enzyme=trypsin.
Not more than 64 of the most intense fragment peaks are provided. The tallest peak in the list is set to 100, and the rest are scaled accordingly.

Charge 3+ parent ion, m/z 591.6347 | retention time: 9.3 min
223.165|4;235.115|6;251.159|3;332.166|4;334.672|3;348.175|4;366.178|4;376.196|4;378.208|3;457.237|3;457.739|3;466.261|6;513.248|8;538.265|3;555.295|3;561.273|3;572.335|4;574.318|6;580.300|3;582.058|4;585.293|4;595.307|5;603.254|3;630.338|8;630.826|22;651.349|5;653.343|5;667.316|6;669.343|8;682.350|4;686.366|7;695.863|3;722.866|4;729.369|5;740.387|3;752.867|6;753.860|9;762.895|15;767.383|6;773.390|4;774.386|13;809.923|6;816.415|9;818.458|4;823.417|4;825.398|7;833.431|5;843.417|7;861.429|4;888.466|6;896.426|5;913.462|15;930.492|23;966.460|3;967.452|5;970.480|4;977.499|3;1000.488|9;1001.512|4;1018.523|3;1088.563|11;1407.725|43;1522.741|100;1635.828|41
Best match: HIDFATASPFGGSRPGR, 99%
Modifications: none
Molecular formula: C78H117N25O23
Calculated monoisotopic mass: 1771.8754 Da
Precursor error: +3.9 ppm
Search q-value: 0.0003
Measured neutral mass: 1771.882 Da
Residues the ladder does not order: A7-S8, S13-R14, P15-R17
Peak labels:
- 572.335: y5
- 686.366: y7
- 833.431: y8
- 930.492: y9
- 1088.563: y11
- 595.307: y12(2+)
- 630.826: y13(2+)
- 1407.725: y14
- 1522.741: y15
- 1635.828: y16
- 366.178: b3
- 513.248: b4
- 722.866: b14(2+)
- 555.295: y5-17
- 669.343: y7-17
- 816.415: y8-17
- 913.462: y9-17
- 457.237: y9-17(2+)
- 1000.488: y10-17
- 752.867: y15-18(2+)
- 667.316: b6-18
- 825.398: b8-18
- 457.739: y9-17(2+) 13C